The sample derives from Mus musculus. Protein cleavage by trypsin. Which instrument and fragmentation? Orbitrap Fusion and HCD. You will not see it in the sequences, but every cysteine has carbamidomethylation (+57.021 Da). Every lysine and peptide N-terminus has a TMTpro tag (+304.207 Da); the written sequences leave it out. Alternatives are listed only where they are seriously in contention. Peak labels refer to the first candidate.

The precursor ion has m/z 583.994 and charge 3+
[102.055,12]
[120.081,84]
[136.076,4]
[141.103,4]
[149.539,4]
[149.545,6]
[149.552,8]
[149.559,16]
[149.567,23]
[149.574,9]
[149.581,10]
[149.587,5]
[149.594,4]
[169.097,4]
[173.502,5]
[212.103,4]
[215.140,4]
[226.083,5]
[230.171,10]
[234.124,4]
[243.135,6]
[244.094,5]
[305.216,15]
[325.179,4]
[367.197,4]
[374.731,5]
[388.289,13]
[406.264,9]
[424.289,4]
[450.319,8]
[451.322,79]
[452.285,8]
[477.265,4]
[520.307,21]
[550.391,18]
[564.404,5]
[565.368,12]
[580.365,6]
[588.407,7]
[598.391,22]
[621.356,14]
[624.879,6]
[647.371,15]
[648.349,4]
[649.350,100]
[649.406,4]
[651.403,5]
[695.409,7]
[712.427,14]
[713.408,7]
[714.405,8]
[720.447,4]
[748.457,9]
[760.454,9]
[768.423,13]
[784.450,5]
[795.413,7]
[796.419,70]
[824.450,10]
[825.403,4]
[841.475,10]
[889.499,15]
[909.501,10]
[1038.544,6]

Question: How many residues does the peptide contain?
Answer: 9 residues.

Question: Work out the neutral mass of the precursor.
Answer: Using (m/z − 1.00728) × 3, the mass is 1748.960 Da.

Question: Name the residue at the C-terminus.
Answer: The residue is lysine (K).

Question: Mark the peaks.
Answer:
m/z 451.322: y1 +K
m/z 598.391: y2 +F
m/z 712.427: y3 +N
m/z 841.475: y4 +E
m/z 406.264: b1 +T
m/z 520.307: b2 +N
m/z 649.350: b3 +E
m/z 796.419: b4 +F
m/z 909.501: b5 +L
m/z 1038.544: b6 +E
m/z 695.409: y3-NH3
m/z 824.450: y4-NH3
m/z 621.356: a3
m/z 768.423: a4
m/z 215.140: internal-LE-CO
m/z 226.083: internal-NE-H2O
m/z 243.135: internal-LE
m/z 244.094: internal-NE
m/z 102.055: E immonium
m/z 120.081: F immonium
m/z 305.216: cleaved tag

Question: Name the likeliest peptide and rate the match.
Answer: TNEFLENFK, secure

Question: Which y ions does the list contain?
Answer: y1, y2, y3 and y4.

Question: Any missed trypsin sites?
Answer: No site was missed.

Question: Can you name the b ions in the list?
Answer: b1, b2, b3, b4, b5 and b6.

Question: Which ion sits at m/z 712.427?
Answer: The m/z 712.427 peak is y3, meaning the last 3 residues (NFK), charge 1+.